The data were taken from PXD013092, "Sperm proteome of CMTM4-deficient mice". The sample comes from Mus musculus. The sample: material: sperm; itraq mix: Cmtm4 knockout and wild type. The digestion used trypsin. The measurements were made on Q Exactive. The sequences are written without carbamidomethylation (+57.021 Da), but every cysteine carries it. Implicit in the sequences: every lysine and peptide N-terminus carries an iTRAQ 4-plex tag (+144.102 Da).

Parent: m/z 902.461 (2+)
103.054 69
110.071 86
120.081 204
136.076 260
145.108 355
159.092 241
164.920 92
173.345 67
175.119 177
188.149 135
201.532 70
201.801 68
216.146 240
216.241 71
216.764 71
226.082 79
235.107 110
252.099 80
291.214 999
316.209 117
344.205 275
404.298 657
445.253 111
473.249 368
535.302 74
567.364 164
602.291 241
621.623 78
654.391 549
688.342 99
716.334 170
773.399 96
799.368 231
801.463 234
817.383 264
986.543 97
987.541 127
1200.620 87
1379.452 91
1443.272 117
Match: AQEENTWFSYLK (secure)
Modified residues: only the fixed ones
Chemical formula: C78[13C]6H122N18[15N]2O24
Theoretical neutral mass: 1802.9083 Da
Share of listed intensity explained: 80%
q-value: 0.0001
Protein: Soluble calcium-activated nucleotidase 1 (Cant1, Q8VCF1)
Position in protein: 121-132
Precursor neutral mass: 1802.907 Da
Annotated peaks: 291.214 y1, 404.298 y2, 654.391 y4, 473.249 b3, 145.108 intact tag, 344.205 b2, 817.383 b6, 136.076 Y immonium, 602.291 b4, 159.092 W immonium, 216.146 b1, 801.463 y5, 799.368 b6-H2O, 120.081 F immonium, 716.334 b5, 567.364 y3, 188.149 a1, 987.541 y6, 316.209 a2, 445.253 a3, 235.107 internal-FS, 688.342 a5